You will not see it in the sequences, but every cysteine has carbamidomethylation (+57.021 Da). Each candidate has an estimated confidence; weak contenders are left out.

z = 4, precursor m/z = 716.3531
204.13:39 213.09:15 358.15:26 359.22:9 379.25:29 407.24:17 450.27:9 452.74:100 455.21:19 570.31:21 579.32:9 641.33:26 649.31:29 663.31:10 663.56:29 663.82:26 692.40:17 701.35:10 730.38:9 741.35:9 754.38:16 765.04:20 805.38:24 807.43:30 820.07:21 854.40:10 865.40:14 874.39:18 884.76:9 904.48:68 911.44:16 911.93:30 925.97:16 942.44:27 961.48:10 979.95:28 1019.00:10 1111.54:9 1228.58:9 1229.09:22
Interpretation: VIGHYAGEDATDAFRAFHPDLEFVGK
Assignment confidence: 0.90
Chemical formula: C131H188N34O39 | Theoretical neutral mass: 2861.3773 Da | Precursor mass error: +2.1 ppm | Share of listed intensity explained: 74% | Backbone bonds with an ion: 12 of 25 | Precursor neutral mass: 2861.383 Da | Residues the ladder does not order: V1-I2, G3-H4, G7-D9, A10-F17, F23-V24, G25-K26
Identified fragments:
- 452.74: y8^2+
- 904.48: y8
- 204.13: y2
- 807.43: y7
- 663.56: y24^4+ isotope
- 379.25: a4
- 979.95: b18^2+
- 942.44: b9
- 663.82: y24^4+ 2nd isotope
- 358.15: internal GHY
- 641.33: b6
- 1229.09: y22^2+ isotope
- 570.31: b5
- 765.04: y21^3+
- 455.21: internal PDLE
- 692.40: y6
- 407.24: b4
- 911.44: b17^2+
- 213.09: internal PD
- 701.35: internal PDLEFV
- 663.31: y24^4+
- 1111.54: y20^2+
- 579.32: y5
- 741.35: y20^3+
- 450.27: y4
- 1228.58: y22^2+

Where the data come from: The specimen is from Homo sapiens. Sample details: strain: U2OS; treatment: hydroxyurea; time: 2 h; extract: His10-SUMO-2 conjugate purification (denaturing). Protein cleavage by trypsin. Method used for fragmentation: HCD.